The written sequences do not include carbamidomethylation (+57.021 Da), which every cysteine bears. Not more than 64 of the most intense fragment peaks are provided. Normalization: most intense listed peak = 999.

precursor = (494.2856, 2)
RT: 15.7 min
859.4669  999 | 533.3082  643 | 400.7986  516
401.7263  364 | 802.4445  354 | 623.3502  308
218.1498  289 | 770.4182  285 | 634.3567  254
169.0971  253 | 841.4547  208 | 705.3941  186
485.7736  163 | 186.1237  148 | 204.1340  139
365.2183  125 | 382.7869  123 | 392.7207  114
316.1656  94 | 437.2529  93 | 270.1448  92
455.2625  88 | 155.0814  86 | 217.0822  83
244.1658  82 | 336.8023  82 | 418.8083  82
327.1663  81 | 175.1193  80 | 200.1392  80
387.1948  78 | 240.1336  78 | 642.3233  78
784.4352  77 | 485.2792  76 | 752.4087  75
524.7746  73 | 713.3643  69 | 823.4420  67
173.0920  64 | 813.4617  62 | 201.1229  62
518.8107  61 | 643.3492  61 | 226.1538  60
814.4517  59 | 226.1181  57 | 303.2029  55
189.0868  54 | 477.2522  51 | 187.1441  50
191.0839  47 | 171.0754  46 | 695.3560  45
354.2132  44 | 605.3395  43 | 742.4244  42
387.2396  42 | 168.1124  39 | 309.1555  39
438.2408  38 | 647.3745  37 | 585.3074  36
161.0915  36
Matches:
1. KGPATPAFAK (0.99)
Calculated mass: 986.5549 Da; Precursor error: +1.8 ppm; Cleavages seen: 8 of 9; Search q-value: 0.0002
Marked peaks: 218.1498 = y2, 365.2183 = y3, 533.3082 = y5, 634.3567 = y6, 705.3941 = y7, 802.4445 = y8, 401.7263 = y8++, 859.4669 = y9, 186.1237 = b2, 354.2132 = b4, 455.2625 = b5, 623.3502 = b7, 770.4182 = b8, 841.4547 = b9, 200.1392 = y2-H2O, 201.1229 = y2-NH3, 784.4352 = y8-H2O, 392.7207 = y8-H2O++, 168.1124 = b2-H2O, 169.0971 = b2-NH3, 437.2529 = b5-H2O, 605.3395 = b7-H2O, 752.4087 = b8-H2O, 823.4420 = b9-H2O, 742.4244 = a8, 813.4617 = a9, 485.2792 = parent-H2O++, 485.7736 = parent-NH3++, 155.0814 = int. GP, 173.0920 = int. AT, 226.1181 = int. GPA, 270.1448 = int. PAT, 316.1656 = int. PAF, 327.1663 = int. GPAT

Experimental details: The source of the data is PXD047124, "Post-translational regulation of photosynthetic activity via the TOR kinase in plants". Taxonomy: Nicotiana benthamiana. Digestion of the proteins employed trypsin. Note that the data were acquired on Q Exactive with HCD fragmentation.